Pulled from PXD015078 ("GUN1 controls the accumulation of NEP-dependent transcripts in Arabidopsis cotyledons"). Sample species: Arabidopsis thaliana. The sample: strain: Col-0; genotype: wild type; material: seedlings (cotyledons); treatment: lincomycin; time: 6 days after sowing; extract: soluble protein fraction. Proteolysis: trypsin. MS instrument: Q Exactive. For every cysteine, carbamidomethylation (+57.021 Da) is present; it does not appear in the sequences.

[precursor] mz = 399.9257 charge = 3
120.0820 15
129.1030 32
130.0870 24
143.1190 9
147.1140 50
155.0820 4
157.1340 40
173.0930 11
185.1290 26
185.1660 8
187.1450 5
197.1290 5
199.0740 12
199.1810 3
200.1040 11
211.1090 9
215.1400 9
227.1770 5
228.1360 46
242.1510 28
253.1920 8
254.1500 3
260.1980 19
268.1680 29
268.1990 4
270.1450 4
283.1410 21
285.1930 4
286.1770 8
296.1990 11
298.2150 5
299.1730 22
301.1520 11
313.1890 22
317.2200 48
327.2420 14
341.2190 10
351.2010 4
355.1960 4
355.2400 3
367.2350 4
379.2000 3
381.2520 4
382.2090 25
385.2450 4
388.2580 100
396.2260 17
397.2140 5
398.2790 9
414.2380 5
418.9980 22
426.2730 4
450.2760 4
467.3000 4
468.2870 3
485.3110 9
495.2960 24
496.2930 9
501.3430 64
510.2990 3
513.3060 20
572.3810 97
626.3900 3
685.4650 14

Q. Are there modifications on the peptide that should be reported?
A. No modification to report.

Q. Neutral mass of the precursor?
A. Computed: 1196.755 Da. Method: (m/z − 1.00728) × 3.

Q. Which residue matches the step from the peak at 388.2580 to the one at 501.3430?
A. The interval measures 113.0850 and matches leucine or isoleucine (L/I), residue mass 113.0841.

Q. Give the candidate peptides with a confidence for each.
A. VQATLLALAGLK - secure

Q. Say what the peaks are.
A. y1-18 (129.1030), y1-17 (130.0870), y1 (147.1140), internal AT-18 (155.0820), internal LA-28 (157.1340), internal AT (173.0930), internal LA (185.1290), internal TL-28 (187.1450), internal TL-18 (197.1290), internal LL-28 (199.1810), internal QA (200.1040), b2-17 (211.1090), internal TL (215.1400), internal LL (227.1770), b2 (228.1360), internal LAG (242.1510), y2 (260.1980), internal ATL-18 (268.1680), internal QAT-18 (283.1410), internal ATL (286.1770), internal LLA (298.2150), b3 (299.1730), internal QAT (301.1520), internal ALAG (313.1890), y3 (317.2200), b4-18 (382.2090), y4 (388.2580), internal QATL (414.2380), a5 (485.3110), b5-18 (495.2960), y5 (501.3430), b5 (513.3060), y6 (572.3810), b6 (626.3900), y7 (685.4650)

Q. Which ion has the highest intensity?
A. m/z 388.2580 is identified as y4, representing the last 4 residues (AGLK), charge 1+.

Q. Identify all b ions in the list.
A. b2, b3, b5 and b6.